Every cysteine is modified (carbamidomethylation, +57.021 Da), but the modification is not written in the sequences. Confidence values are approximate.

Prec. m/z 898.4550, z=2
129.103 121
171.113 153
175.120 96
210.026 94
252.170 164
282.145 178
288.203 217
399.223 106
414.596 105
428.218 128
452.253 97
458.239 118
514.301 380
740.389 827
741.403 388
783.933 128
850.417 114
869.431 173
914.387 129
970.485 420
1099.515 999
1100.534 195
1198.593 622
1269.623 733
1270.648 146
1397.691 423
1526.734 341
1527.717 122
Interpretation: (+42.01)-KVEQAVETEPEPELR
How sure: confident
Precursor error: -2.5 ppm | Intensity explained: 73% | Bonds covered: 12 of 14 | Taxon: Homo sapiens | Precursor neutral mass: 1794.895 Da | Order taken from the database: P10-E11, P12-E13
Peak assignments:
  1099.52 y9
  740.39 y6
  1269.62 y11
  1198.59 y10
  1397.69 y12
  970.49 y8
  514.30 y4
  1526.73 y13
  288.20 y2
  869.43 y7
  252.17 b2-H2O
  171.11 b1
  399.22 b3
  175.12 y1

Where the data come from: Material from Homo sapiens was analysed. Fragmentation was carried out by HCD.